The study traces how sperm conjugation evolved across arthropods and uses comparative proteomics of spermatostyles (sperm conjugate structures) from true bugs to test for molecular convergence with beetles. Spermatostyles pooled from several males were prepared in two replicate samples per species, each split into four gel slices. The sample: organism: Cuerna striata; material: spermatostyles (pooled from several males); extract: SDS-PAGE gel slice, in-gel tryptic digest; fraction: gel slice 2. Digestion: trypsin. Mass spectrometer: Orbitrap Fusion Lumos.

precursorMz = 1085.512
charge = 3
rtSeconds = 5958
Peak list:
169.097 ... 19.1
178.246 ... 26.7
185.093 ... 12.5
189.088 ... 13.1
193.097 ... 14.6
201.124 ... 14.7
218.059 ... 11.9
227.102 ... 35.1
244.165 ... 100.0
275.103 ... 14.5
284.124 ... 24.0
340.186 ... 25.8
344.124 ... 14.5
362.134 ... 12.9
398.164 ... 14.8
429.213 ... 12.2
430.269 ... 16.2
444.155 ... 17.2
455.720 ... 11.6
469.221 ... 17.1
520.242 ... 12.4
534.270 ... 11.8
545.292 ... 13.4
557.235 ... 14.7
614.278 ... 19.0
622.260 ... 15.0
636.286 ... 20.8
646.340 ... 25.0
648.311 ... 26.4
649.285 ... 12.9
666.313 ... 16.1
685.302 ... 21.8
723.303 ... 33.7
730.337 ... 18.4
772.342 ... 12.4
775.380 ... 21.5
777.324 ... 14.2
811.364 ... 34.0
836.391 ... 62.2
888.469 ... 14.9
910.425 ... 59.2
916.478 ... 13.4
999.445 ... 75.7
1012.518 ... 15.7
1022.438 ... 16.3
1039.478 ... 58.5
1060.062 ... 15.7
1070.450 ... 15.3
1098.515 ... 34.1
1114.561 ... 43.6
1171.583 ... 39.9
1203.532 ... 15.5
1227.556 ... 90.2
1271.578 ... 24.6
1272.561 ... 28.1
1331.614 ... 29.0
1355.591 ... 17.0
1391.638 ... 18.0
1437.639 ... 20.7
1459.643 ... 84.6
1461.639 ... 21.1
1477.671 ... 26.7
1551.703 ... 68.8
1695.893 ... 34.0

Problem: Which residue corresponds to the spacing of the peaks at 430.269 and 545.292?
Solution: The spacing of 115.023 matches aspartate (D), whose residue mass is 115.027.

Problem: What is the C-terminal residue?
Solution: Lysine, symbol K.

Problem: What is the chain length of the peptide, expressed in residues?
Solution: 29 amino acid residues.

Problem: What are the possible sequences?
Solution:
  TSPDANHLYVEYSLLGYC(cam)GPELETDSVPK (0.99)

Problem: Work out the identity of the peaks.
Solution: 244.165 -> y2, 1227.556 -> b11, 1459.643 -> b13-H2O, 999.445 -> b9, 1551.703 -> y14, 836.391 -> b8, 1114.561 -> y10, 1171.583 -> y11, 227.102 -> internal PE, 1098.515 -> b10, 723.303 -> b7, 1331.614 -> y12, 1477.671 -> b13, 648.311 -> internal PDANHL, 340.186 -> internal PEL, 646.340 -> y6, 284.124 -> internal PDA, 685.302 -> internal PELETD, 775.380 -> y7, 614.278 -> b11 2+, 730.337 -> b13-H2O 2+, 444.155 -> internal C(cam)GPE, 430.269 -> y4, 666.313 -> y12 2+, 888.469 -> y8, 398.164 -> internal PDAN, 201.124 -> internal SL, 545.292 -> y5, 189.088 -> b2, 185.093 -> internal SP, 218.059 -> internal C(cam)G

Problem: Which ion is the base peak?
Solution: m/z 244.165 is y2: the last 2 residues (PK), charge 1+.

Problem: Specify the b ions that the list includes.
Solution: b2, b7, b8, b9, b10, b11 and b13.

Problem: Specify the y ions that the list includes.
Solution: y2, y4, y5, y6, y7, y8, y10, y11, y12 and y14.

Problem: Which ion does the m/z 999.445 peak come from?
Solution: Ion b9 is the peak at m/z 999.445: the first 9 residues (TSPDANHLY), charge 1+.